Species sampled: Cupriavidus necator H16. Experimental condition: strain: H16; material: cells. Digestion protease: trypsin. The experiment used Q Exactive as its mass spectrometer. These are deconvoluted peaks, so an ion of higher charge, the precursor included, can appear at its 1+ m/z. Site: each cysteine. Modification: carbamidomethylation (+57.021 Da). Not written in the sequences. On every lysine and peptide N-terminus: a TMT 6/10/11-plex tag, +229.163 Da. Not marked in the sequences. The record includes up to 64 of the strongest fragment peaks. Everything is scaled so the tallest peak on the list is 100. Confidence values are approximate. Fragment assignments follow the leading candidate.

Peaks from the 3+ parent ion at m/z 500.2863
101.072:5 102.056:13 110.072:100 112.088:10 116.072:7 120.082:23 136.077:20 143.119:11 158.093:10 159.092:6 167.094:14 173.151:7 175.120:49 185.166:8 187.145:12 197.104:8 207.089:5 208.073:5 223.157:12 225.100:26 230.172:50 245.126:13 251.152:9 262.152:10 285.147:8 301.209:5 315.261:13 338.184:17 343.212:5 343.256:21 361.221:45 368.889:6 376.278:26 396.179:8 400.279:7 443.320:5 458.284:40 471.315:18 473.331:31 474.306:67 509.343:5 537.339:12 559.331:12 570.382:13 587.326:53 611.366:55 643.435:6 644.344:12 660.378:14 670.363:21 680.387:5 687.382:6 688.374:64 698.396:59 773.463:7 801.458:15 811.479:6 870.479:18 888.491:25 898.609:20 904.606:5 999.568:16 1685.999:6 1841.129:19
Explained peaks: {"175.120": "y1 +R", "262.152": "y2 +S", "361.221": "y3 +V", "474.306": "y4 +I", "611.366": "y5 +H", "698.396": "y6 +S", "811.479": "y7 +I", "343.256": "b1 +I", "458.284": "b2 +D", "587.326": "b3 +E", "688.374": "b4 +T", "801.458": "b5 +I", "888.491": "b6 +S", "158.093": "y1-NH3", "245.126": "y2-NH3", "343.212": "y3-H2O", "680.387": "y6-H2O", "670.363": "b4-H2O", "870.479": "b6-H2O", "315.261": "a1", "559.331": "a3", "660.378": "a4", "773.463": "a5", "197.104": "int. SH-CO", "207.089": "int. SH-H2O", "223.157": "int. HI-CO", "225.100": "int. SH", "251.152": "int. HI", "338.184": "int. ISH", "102.056": "immonium E", "110.072": "immonium H", "112.088": "immonium R-NH3", "230.172": "cleaved tag"}
Putative IDs:
1. IDETISHIVSR	near certain, 99%
Modified residues: only the fixed ones
Chemical formula: C62[13C]4H112N17[15N]O21
Theoretical neutral mass: 1497.8354 Da
Error: +1.1 ppm
Explained intensity: 71%
Bonds covered: 10 of 10
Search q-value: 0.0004
From protein: Bifunctional protein PutA (putA, Q0K5N3)
Measured neutral mass: 1497.837 Da